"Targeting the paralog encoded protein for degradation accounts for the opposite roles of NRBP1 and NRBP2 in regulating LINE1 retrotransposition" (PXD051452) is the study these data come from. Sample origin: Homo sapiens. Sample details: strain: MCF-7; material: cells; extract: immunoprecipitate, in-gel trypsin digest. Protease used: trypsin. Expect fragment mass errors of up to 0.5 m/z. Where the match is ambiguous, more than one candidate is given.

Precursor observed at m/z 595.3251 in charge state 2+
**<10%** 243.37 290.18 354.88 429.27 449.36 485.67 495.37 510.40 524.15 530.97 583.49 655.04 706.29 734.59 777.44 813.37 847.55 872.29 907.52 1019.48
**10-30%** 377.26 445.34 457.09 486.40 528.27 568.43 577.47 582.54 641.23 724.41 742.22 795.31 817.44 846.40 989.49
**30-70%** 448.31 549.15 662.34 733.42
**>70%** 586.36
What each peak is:
m/z 586.36: p-H2O^2
m/z 662.34: y6
m/z 549.15: y5
m/z 448.31: y4
m/z 733.42: y7
m/z 377.26: y3
m/z 742.22: b7
m/z 641.23: b6
m/z 528.27: b5
m/z 724.41: b7-H2O
m/z 795.31: b8-H2O
m/z 486.40: y9-H2O^2
m/z 989.49: y9
m/z 846.40: y8
m/z 457.09: b4
m/z 813.37: b8
m/z 290.18: y2
m/z 429.27: a4
m/z 734.59: y7 13C
m/z 495.37: y9^2
m/z 510.40: b5-H2O
m/z 449.36: y4 13C
Ranking:
* VTE[Methyl]LALTASDR	0.90
Chemical formula: C50H88N14O19; Mass error: +0.5 ppm; Share of listed intensity explained: 73%; Bonds covered: 8 of 10; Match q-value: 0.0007; Neutral mass: 1188.636 Da